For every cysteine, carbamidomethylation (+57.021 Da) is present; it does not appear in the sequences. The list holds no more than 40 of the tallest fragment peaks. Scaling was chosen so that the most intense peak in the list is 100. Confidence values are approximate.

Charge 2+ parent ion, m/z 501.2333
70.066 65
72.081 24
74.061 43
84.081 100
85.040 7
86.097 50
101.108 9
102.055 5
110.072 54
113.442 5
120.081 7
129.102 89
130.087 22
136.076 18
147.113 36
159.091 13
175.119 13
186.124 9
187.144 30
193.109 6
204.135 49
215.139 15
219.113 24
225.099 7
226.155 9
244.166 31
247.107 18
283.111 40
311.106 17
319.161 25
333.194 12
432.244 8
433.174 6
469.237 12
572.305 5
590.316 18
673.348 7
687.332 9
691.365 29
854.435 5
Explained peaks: y1+ +K (147.113), y2+ +G (204.135), y3+ +D (319.161), y4+ +L (432.244), y6+ +GT (590.316), y7+ +T (691.365), y8+ +Y (854.435), b2+ +M[Oxidation]Y (311.106), y1-H2O+ (129.102), y1-NH3+ (130.087), y2-H2O+ (186.124), y6-H2O+ (572.305), y7-H2O+ (673.348), b2-CH4SO+ (247.107), a2+ (283.111), parent-CH4SO++ (469.237), Imm-T (74.061), Imm-K-NH3 (84.081), Imm-L/I (86.097), Imm-K (101.108), Imm-Y (136.076)
Ranking:
- M[Oxidation]YTGTLDGK | 99%
Modifications: oxidation on M1; Formula: C42H68N10O16S; Theoretical neutral mass: 1000.4535 Da; Mass error: -1.5 ppm; Matched intensity: 64%; Bonds covered: 7 of 8; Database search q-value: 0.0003; Protein match: Strictosidine synthase conserved region domain-containing protein (M513_07435, A0A085NCC8); Position in protein: 113-121

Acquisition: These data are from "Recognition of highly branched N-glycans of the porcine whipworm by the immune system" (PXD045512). Taxon: Trichuris suis. SDS-PAGE band excised, reduced, alkylated, in-gel trypsin digestion; nano-LC on Acclaim PepMap C18 (25 cm) with acetonitrile/formic acid gradient; Q Exactive HF Orbitrap, positive mode, top-10 HCD data-dependent acquisition. Proteins were proteolysed with trypsin.